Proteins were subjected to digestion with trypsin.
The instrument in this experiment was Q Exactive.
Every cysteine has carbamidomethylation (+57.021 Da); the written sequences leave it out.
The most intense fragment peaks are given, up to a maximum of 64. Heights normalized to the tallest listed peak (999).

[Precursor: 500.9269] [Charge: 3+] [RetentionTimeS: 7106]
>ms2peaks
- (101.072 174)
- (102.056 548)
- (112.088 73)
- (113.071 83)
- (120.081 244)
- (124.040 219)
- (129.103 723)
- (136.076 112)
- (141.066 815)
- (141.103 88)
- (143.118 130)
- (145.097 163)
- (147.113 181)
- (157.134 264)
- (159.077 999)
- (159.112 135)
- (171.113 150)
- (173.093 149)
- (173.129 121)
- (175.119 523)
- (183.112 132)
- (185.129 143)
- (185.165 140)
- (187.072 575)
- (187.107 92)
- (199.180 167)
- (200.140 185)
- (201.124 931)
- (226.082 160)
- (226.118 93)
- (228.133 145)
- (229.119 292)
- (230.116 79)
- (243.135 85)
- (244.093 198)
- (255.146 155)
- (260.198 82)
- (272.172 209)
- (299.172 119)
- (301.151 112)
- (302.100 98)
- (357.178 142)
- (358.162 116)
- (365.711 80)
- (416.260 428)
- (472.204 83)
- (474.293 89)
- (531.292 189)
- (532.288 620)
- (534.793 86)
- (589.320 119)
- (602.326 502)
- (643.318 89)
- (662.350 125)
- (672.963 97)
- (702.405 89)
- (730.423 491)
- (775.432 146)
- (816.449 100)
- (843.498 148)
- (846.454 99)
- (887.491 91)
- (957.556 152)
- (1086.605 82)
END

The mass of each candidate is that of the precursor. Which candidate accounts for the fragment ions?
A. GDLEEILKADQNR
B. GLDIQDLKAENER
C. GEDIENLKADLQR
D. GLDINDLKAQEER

The answer is C.

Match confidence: firm, 99%
Peak labels:
101.072: immonium Q
102.056: immonium E
112.088: immonium R-NH3
159.077: a2
175.119: y1
187.072: b2
302.100: b3
357.178: internal-IEN
358.162: internal-EDI
365.711: y6²⁺
416.260: y3
472.204: internal-DIEN
531.292: y4
534.793: y9-H2O²⁺
602.326: y5
730.423: y6
843.498: y7
957.556: y8
1086.605: y9